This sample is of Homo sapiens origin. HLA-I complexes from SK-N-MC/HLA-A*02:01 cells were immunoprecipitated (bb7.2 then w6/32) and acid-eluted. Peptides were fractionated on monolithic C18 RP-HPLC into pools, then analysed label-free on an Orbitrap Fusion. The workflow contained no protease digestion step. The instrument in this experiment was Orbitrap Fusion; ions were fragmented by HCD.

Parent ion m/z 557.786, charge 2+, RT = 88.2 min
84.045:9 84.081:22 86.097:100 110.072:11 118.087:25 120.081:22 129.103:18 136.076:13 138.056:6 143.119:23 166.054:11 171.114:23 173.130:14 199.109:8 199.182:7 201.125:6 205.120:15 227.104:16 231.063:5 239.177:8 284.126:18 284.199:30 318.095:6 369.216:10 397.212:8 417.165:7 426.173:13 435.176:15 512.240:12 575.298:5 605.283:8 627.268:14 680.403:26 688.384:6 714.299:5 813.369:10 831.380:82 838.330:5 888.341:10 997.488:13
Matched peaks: 118.087 = y1 +V, 205.120 = y2 +S, 435.176 = y4 +DD, 605.283 = y6 +GI, 831.380 = y8 +PE, 171.114 = b2 +GL, 284.199 = b3 +L, 680.403 = b7, 997.488 = b10 +DDS, 417.165 = y4-H2O, 813.369 = y8-H2O, 143.119 = a2, 199.109 = internal-PE-CO, 227.104 = internal-PE, 231.063 = internal-DD, 284.126 = internal-PEG, 318.095 = internal-DDS, 397.212 = internal-LPEG, 512.240 = internal-PEGID, 627.268 = internal-PEGIDD, 84.045 = immonium E-H2O, 86.097 = immonium L/I
Possible sequences: {"GLLPEGIDDSV": 0.99}
Formula: C48H79N11O19 | Calculated monoisotopic mass: 1113.5554 Da | Share of listed intensity explained: 71% | Bonds covered: 6 of 10 | Protein: Protein ELYS (AHCTF1, Q8WYP5) | Species: Homo sapiens | Neutral mass: 1113.557 Da